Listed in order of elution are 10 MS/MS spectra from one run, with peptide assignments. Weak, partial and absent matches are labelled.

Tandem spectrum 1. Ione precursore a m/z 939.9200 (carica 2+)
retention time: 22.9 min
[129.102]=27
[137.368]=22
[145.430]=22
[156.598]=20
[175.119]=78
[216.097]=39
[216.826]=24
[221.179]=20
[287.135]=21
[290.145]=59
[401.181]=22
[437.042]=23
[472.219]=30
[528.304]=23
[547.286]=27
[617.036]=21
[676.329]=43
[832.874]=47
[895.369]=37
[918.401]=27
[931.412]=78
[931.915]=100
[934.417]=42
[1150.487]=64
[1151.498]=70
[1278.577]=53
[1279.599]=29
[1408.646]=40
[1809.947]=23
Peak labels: 175.119 -> y1 +R | 290.145 -> y2 +D | 547.286 -> y4 +KE | 676.329 -> y5 +E | 934.417 -> y7 +EE | 1150.487 -> y9 +TD | 1278.577 -> y10 +K | 216.097 -> b2 +TN | 287.135 -> b3 +A | 401.181 -> b4 +N | 472.219 -> b5 +A | 931.412 -> prec-NH3²⁺ | 931.915 -> prec-NH3²⁺+i | 1151.498 -> y9+i
Best candidate: TNANAEKTDEEEKEDR (confidence 99%)
Explained intensity: 64%
Protein's organism: Homo sapiens
Neutral mass: 1877.825 Da

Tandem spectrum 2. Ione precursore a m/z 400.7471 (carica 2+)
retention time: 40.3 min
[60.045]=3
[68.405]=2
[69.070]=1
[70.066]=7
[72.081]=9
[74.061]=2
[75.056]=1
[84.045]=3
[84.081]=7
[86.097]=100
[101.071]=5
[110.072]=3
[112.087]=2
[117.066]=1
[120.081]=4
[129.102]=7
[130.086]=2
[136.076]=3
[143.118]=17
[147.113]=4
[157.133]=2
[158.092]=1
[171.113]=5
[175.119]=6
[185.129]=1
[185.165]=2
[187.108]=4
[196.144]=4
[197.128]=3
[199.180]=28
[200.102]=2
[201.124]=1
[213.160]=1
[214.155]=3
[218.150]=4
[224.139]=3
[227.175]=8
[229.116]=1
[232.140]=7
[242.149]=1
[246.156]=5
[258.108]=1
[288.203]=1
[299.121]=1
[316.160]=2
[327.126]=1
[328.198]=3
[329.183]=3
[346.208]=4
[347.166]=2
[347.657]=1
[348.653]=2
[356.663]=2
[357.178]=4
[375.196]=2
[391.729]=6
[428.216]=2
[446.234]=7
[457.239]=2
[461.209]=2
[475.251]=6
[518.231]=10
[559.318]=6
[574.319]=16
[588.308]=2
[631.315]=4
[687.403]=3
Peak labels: 147.113 -> y1 +K | 218.150 -> y2 +A | 346.208 -> y3 +Q | 475.251 -> y4 +E | 574.319 -> y5 +V | 687.403 -> y6 +L | 227.175 -> b2 +LL | 129.102 -> y1-H2O | 130.086 -> y1-NH3 | 201.124 -> y2-NH3 | 328.198 -> y3-H2O | 329.183 -> y3-NH3 | 457.239 -> y4-H2O | 199.180 -> a2 | 185.165 -> internal LV-CO | 200.102 -> internal QA | 213.160 -> internal LV | 229.116 -> internal VE | 258.108 -> internal EQ | 357.178 -> internal VEQ | 428.216 -> internal VEQA | 72.081 -> imm(V) | 84.045 -> imm(E-H2O) | 84.081 -> imm(K-NH3) | 86.097 -> imm(L/I) | 101.071 -> imm(Q)
Best candidate: LLVEQAK (confidence 99%)
Explained intensity: 62%
Neutral mass: 799.480 Da
Likely interfering peptide: GIIGNDGR, 2+, precursor 401.21. Ions: 171.113 -> b2 | 175.119 -> y1 | 232.140 -> y2 | 347.166 -> y3 | 461.209 -> y4 | 518.231 -> y5 | 631.315 -> y6

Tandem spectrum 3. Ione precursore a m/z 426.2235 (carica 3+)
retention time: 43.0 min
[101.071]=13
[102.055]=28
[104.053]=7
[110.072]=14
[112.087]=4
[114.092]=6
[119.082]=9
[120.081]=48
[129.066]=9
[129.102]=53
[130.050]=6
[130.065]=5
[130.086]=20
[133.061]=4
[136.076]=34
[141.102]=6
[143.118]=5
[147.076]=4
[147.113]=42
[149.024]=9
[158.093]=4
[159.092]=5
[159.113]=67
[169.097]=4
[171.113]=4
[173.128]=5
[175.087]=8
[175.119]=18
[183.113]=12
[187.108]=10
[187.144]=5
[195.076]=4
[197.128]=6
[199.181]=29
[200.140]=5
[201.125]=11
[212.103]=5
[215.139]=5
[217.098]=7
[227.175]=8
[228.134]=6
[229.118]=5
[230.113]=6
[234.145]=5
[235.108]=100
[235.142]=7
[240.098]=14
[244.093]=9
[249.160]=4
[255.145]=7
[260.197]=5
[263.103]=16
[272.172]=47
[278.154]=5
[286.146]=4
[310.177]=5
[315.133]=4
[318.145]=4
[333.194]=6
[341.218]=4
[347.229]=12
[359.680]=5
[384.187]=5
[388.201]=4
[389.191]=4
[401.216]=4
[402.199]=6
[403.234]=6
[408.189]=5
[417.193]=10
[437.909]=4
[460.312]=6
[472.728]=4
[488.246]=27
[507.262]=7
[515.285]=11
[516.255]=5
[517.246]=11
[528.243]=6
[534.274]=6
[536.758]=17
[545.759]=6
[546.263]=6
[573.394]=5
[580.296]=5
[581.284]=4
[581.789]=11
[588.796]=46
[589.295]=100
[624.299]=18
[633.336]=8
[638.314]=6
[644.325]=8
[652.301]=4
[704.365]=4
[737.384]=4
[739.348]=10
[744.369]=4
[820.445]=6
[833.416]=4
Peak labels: 147.113 -> y1 +K | 278.154 -> y2 +M | 534.274 -> y4 +QQ | 633.336 -> y5 +V | 200.140 -> b2 +KA | 402.199 -> b4 +DS | 515.285 -> b5 +L | 644.325 -> b6 +E | 129.102 -> y1-H2O | 130.086 -> y1-NH3 | 388.201 -> y3-H2O | 389.191 -> y3-NH3 | 517.246 -> y4-NH3 | 744.369 -> y6-H2O | 183.113 -> b2-NH3 | 384.187 -> b4-H2O | 101.071 -> imm(Q) | 102.055 -> imm(E) | 104.053 -> imm(M)
Best candidate: KADSLEVQQMK (confidence 90%)
Explained intensity: 20%
Neutral mass: 1275.649 Da

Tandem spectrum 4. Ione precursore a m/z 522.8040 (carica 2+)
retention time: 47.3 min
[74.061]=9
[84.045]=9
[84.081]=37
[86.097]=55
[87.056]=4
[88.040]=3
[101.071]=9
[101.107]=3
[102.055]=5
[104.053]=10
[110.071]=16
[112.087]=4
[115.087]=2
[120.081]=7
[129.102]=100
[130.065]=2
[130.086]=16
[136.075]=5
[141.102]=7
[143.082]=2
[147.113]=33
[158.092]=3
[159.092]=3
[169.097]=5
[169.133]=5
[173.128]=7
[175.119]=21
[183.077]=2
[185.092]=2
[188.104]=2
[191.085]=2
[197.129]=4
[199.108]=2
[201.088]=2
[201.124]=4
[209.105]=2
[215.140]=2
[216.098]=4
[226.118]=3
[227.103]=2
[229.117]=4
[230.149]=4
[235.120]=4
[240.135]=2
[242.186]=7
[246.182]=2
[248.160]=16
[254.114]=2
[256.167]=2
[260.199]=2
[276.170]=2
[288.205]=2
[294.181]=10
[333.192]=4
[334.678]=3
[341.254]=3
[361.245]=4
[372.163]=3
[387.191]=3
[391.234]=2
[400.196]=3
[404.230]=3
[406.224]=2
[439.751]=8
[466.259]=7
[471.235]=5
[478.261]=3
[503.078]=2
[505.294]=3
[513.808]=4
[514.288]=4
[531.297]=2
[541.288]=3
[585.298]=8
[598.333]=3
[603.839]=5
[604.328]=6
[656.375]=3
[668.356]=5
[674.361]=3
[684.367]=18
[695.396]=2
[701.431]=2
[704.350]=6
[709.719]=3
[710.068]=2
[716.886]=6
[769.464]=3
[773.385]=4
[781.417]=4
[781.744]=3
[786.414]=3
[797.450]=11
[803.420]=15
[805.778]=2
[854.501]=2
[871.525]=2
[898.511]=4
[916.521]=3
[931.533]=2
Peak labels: 147.113 -> y1 +K | 333.192 -> y2 +W | 404.230 -> y3 +A | 541.288 -> y4 +H | 704.350 -> y5 +Y | 803.420 -> y6 +V | 466.259 -> y7²⁺ +K | 242.186 -> b2 +LK | 341.254 -> b3 +V | 129.102 -> y1-H2O | 130.086 -> y1-NH3 | 514.288 -> prec-NH3²⁺ | 372.163 -> internal YHA | 391.234 -> internal KVY | 400.196 -> internal VYH | 471.235 -> internal VYHA | 84.081 -> imm(K-NH3) | 86.097 -> imm(L/I) | 101.107 -> imm(K) | 110.071 -> imm(H) | 136.075 -> imm(Y) | 159.092 -> imm(W)
Best candidate: LKVYHAWK (confidence 99%)
Explained intensity: 49%
Neutral mass: 1043.593 Da

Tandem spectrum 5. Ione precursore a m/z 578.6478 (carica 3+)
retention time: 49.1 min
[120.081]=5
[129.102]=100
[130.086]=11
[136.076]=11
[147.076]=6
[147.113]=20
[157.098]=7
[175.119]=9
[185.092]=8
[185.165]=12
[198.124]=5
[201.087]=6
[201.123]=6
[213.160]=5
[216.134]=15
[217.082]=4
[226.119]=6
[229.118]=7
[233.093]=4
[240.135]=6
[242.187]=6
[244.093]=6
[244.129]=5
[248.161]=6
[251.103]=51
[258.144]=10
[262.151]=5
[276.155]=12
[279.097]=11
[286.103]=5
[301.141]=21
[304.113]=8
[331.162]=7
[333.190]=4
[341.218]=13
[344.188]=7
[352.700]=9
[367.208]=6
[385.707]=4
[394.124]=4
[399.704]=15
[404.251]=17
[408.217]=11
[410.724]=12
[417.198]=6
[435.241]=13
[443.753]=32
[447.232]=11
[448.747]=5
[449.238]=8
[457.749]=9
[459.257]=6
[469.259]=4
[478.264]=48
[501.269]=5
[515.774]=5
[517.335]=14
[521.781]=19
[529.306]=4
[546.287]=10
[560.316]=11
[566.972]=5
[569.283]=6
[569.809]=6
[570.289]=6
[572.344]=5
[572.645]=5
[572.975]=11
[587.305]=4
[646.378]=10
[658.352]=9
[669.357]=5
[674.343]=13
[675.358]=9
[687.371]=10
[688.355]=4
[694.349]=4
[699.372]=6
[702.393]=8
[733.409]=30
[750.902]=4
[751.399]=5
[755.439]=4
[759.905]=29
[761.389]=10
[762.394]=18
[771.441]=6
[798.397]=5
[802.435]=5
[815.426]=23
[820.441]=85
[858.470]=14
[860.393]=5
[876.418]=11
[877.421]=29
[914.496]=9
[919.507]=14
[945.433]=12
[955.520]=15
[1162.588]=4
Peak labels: 147.113 -> y1 +K | 459.257 -> y4 +QPS | 572.344 -> y5 +L | 469.259 -> y12³⁺ | 258.144 -> b2 +EK | 449.238 -> b8²⁺ | 1162.588 -> b10 +QH | 750.902 -> b13²⁺ +LQP | 129.102 -> y1-H2O | 130.086 -> y1-NH3 | 216.134 -> y2-H2O | 157.098 -> y3-H2O²⁺ | 820.441 -> y7-NH3 | 410.724 -> y7-NH3²⁺ | 546.287 -> y9-NH3²⁺ | 240.135 -> b2-H2O | 408.217 -> b4-H2O | 572.645 -> prec-H2O³⁺ | 572.975 -> prec-NH3³⁺ | 751.399 -> b13²⁺+i
Best candidate: EKAPLSRDQHLQPSK (confidence 80%); alternatively SKDTVSEDTIRLIEK (confidence 5%)
Different peptides fit this precursor.
Neutral mass: 1732.922 Da

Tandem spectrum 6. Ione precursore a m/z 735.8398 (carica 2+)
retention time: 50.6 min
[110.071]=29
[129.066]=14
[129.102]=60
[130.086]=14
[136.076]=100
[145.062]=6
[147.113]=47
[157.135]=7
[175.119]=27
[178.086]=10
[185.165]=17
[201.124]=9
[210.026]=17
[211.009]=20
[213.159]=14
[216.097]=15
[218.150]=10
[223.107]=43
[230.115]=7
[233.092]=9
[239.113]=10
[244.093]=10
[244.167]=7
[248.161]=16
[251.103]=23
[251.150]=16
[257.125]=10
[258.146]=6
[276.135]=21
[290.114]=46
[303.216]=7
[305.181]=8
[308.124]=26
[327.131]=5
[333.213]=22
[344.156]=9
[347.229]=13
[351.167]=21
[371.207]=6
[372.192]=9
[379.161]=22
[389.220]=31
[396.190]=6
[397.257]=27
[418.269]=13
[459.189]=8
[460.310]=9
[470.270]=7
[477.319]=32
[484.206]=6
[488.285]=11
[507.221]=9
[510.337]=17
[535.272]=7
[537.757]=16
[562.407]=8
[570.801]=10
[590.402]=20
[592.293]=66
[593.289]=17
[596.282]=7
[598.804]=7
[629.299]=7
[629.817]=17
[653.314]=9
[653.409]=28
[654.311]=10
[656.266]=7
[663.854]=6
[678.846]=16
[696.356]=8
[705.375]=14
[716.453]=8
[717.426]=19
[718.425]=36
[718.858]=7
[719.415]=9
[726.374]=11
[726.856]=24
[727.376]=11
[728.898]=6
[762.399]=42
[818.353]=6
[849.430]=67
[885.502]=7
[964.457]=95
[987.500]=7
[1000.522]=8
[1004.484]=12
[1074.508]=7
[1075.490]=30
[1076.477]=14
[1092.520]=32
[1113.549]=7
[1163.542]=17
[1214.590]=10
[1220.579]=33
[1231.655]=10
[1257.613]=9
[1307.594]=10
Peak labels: 147.113 -> y1 +K | 333.213 -> y3 +SV | 535.272 -> y5 +SD | 592.293 -> y6 +G | 705.375 -> y7 +I | 762.399 -> y8 +G | 849.430 -> y9 +S | 964.457 -> y10 +D | 1092.520 -> y11 +Q | 1220.579 -> y13 +GA | 654.311 -> y14²⁺ +S | 251.103 -> b2 +YS | 308.124 -> b3 +G | 379.161 -> b4 +A | 507.221 -> b5 +Q | 129.102 -> y1-H2O | 130.086 -> y1-NH3 | 1074.508 -> y11-H2O | 1075.490 -> y11-NH3 | 537.757 -> y11-H2O²⁺ | 233.092 -> b2-H2O | 290.114 -> b3-H2O | 223.107 -> a2 | 351.167 -> a4 | 129.066 -> internal GA | 145.062 -> internal SG | 216.097 -> internal SGA | 244.093 -> internal QD | 257.125 -> internal GAQ | 258.146 -> internal SGI | 344.156 -> internal SGAQ | 136.076 -> imm(Y)
Best candidate: YSGAQDSGIGSDSVK (confidence 99%)
Explained intensity: 52%
Neutral mass: 1469.665 Da

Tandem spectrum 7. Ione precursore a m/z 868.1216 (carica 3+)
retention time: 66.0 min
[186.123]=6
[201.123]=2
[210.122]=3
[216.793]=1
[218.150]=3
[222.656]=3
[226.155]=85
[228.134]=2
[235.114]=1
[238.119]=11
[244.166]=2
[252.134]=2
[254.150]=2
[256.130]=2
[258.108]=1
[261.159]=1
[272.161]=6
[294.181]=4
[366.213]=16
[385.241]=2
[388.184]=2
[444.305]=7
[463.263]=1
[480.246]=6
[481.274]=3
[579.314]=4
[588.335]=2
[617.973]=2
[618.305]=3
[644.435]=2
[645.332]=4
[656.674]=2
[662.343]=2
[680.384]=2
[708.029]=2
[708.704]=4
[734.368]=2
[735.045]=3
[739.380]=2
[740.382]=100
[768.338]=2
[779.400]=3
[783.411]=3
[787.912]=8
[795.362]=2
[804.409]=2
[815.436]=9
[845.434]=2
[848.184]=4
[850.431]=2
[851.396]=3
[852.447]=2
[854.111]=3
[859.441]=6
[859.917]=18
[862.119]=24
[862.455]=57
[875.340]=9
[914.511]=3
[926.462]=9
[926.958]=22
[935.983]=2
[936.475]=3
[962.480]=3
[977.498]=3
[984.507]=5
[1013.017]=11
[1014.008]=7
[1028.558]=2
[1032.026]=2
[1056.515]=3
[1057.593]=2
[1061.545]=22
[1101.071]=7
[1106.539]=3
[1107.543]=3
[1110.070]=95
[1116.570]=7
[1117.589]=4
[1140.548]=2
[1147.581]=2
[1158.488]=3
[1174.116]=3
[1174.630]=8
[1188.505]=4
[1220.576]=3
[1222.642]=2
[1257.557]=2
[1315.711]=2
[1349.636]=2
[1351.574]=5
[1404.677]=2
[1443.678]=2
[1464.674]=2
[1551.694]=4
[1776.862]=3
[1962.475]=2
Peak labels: 444.305 -> y3 +LRR | 222.656 -> y3²⁺ | 662.343 -> y12²⁺ | 739.380 -> y14²⁺ +PG | 787.912 -> y15²⁺ +P | 935.983 -> y18²⁺ +PAQ | 984.507 -> y19²⁺ +P | 1013.017 -> y20²⁺ +G | 1061.545 -> y21²⁺ +P | 1110.070 -> y22²⁺ +P | 1174.116 -> y23²⁺ +K | 815.436 -> y24³⁺ +P | 256.130 -> b3 +GTP | 481.274 -> b5 +KP | 1028.558 -> b11 | 779.400 -> y15-NH3²⁺ | 1101.071 -> y22-H2O²⁺ | 238.119 -> b3-H2O | 366.213 -> b4-H2O | 463.263 -> b5-H2O | 1014.008 -> b22-NH3²⁺ | 228.134 -> a3 | 862.119 -> prec-H2O³⁺ | 226.155 -> internal PK | 252.134 -> internal PPG | 862.455 -> prec-H2O³⁺+i
Best candidate: GTPKPPGPPAQPPGPPNASSNPDLRR (confidence 90%)
Explained intensity: 53%
Neutral mass: 2601.343 Da
Likely interfering peptide: GKSDENEDPSVVGEFK, 2+, precursor 868.90. Ions: 186.123 -> b2 | 294.181 -> y2 | 388.184 -> b4 | 480.246 -> y4 | 579.314 -> y5 | 875.340 -> b8 | 977.498 -> y9 | 1106.539 -> y10 | 1158.488 -> b11 | 1220.576 -> y11 | 1257.557 -> b12

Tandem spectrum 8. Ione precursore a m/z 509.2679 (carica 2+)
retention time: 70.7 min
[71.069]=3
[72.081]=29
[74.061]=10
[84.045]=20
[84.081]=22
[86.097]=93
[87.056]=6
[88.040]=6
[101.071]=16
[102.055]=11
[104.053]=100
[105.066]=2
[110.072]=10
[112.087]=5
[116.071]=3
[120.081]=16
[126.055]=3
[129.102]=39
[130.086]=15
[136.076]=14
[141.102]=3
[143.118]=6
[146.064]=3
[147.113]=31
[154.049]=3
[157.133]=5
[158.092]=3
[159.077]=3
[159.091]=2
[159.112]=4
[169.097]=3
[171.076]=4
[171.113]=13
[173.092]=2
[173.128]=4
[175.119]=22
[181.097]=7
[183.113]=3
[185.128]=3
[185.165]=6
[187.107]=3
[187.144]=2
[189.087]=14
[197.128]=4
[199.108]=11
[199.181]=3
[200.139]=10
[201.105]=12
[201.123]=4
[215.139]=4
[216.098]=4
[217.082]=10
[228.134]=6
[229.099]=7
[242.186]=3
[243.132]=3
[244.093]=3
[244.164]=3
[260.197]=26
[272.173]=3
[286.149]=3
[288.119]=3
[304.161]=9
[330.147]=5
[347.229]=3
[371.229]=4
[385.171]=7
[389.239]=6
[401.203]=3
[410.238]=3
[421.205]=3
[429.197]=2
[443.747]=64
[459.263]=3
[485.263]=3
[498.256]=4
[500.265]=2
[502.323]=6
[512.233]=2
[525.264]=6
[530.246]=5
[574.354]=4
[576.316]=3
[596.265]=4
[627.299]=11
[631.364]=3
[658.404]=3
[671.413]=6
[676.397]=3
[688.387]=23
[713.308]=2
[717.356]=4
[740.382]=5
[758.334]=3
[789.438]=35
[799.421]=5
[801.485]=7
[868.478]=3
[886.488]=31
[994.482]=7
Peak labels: 147.113 -> y1 +K | 260.197 -> y2 +I | 389.239 -> y3 +E | 502.323 -> y4 +I | 631.364 -> y5 +E | 688.387 -> y6 +G | 789.438 -> y7 +T | 886.488 -> y8 +P | 443.747 -> y8²⁺ | 229.099 -> b2 +MP | 330.147 -> b3 +T | 758.334 -> b7 | 129.102 -> y1-H2O | 130.086 -> y1-NH3 | 242.186 -> y2-H2O | 371.229 -> y3-H2O | 868.478 -> y8-H2O | 201.105 -> a2 | 500.265 -> prec-H2O²⁺ | 159.077 -> internal TG | 171.113 -> internal PT-CO | 181.097 -> internal PT-H2O | 199.108 -> internal PT | 215.139 -> internal EI-CO | 243.132 -> internal EI | 288.119 -> internal TGE | 385.171 -> internal PTGE | 401.203 -> internal TGEI | 429.197 -> internal GEIE | 485.263 -> internal EIEI | 498.256 -> internal PTGEI | 627.299 -> internal PTGEIE | 74.061 -> imm(T) | 84.045 -> imm(E-H2O) | 84.081 -> imm(K-NH3) | 86.097 -> imm(L/I) | 102.055 -> imm(E) | 104.053 -> imm(M)
Best candidate: MPTGEIEIK (confidence 99%)
Explained intensity: 65%
Neutral mass: 1016.521 Da

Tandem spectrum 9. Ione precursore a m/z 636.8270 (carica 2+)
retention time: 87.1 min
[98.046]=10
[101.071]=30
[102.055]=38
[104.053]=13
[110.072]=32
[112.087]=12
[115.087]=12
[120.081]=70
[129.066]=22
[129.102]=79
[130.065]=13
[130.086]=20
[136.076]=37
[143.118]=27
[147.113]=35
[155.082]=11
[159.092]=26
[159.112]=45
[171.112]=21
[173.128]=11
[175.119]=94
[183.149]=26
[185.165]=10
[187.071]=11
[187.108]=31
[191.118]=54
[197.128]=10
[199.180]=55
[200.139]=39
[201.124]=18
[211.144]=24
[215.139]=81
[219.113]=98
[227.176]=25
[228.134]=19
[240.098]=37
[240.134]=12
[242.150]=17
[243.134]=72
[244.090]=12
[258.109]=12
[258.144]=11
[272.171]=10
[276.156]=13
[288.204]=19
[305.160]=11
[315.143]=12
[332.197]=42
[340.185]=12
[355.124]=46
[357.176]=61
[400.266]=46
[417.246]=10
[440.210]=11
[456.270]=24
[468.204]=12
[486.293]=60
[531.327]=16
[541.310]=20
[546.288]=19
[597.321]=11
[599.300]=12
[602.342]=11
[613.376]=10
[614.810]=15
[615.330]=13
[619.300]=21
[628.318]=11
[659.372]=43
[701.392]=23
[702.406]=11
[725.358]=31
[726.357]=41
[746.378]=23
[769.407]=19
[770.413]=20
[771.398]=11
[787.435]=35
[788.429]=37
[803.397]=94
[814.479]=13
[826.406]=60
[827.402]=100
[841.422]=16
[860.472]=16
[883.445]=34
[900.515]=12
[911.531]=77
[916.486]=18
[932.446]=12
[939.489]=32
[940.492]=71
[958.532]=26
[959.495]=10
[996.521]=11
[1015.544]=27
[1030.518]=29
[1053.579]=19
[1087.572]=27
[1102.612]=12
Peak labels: 147.113 -> y1 +K | 276.156 -> y2 +E | 486.293 -> y4 +PL | 615.330 -> y5 +E | 746.378 -> y6 +M | 803.397 -> y7 +G | 916.486 -> y8 +I | 1030.518 -> y9 +N | 243.134 -> b2 +LE | 357.176 -> b3 +N | 129.102 -> y1-H2O | 130.086 -> y1-NH3 | 258.144 -> y2-H2O | 597.321 -> y5-H2O | 215.139 -> a2 | 628.318 -> prec-NH3²⁺ | 102.055 -> imm(E) | 104.053 -> imm(M)
Best candidate: LENIGMEPLEK (confidence 99%)
Explained intensity: 24%
Protein's organism: Homo sapiens
Neutral mass: 1271.639 Da
Likely interfering peptide: AFIITGQTYTR, 2+, precursor 635.84. Ions: 175.119 -> y1 | 219.113 -> b2 | 332.197 -> b3 | 725.358 -> y6 | 826.406 -> y7 | 939.489 -> y8

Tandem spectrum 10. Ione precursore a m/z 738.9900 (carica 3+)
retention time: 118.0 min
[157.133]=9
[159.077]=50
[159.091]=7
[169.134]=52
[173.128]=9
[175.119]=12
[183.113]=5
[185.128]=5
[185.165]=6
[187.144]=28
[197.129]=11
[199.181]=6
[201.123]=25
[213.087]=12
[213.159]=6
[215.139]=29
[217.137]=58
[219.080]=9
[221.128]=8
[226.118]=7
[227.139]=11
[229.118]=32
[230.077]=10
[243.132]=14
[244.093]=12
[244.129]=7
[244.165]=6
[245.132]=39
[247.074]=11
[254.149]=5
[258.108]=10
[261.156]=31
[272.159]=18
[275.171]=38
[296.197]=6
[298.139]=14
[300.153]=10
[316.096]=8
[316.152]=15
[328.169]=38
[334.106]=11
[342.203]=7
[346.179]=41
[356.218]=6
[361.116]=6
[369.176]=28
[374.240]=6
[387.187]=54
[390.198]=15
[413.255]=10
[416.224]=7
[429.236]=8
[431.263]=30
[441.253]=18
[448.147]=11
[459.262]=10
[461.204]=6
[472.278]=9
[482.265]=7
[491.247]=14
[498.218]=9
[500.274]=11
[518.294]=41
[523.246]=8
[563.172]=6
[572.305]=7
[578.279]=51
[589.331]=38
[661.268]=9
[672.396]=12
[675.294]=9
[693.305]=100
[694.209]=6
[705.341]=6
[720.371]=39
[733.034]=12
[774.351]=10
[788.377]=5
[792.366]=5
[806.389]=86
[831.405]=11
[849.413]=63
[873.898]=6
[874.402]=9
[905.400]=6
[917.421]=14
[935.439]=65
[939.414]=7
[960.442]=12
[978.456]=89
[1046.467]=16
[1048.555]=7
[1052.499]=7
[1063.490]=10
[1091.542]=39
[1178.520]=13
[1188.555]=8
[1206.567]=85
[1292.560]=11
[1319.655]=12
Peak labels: 275.171 -> y3 +GAK | 390.198 -> y4 +D | 491.247 -> y5 +T | 578.279 -> y6 +S | 693.305 -> y7 +D | 806.389 -> y8 +L | 935.439 -> y9 +E | 1063.490 -> y10 +Q | 1178.520 -> y11 +D | 1292.560 -> y12 +N | 245.132 -> b2 +LM | 346.179 -> b3 +T | 459.262 -> b4 +I | 792.366 -> b7 +MDS | 201.123 -> y2-NH3 | 675.294 -> y7-H2O | 788.377 -> y8-H2O | 917.421 -> y9-H2O | 1046.467 -> y10-NH3 | 523.246 -> y10-H2O²⁺ | 328.169 -> b3-H2O | 441.253 -> b4-H2O | 774.351 -> b7-H2O | 905.400 -> b8-H2O | 217.137 -> a2 | 244.093 -> internal DGA | 298.139 -> internal LDS-H2O | 316.096 -> internal MDS-H2O | 316.152 -> internal LDS | 334.106 -> internal MDS | 361.116 -> internal MND | 448.147 -> internal DSMN | 461.204 -> internal TIMD
Best candidate: LMTIMDSMNDQELDSTDGAK (confidence 99%)
Explained intensity: 40%
Neutral mass: 2213.948 Da
Likely interfering peptide: SAIDLEEMASGLNK, 2+, precursor 739.36. Ions: 159.077 -> b2 | 261.156 -> y2 | 272.159 -> b3 | 374.240 -> y3 | 387.187 -> b4 | 431.263 -> y4 | 500.274 -> b5 | 518.294 -> y5 | 589.331 -> y6 | 720.371 -> y7 | 849.413 -> y8 | 978.456 -> y9 | 1091.542 -> y10 | 1206.567 -> y11 | 1319.655 -> y12

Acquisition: Organisms in this study: Homo sapiens and Mus musculus. Digestion protease: trypsin. Recorded on Q Exactive.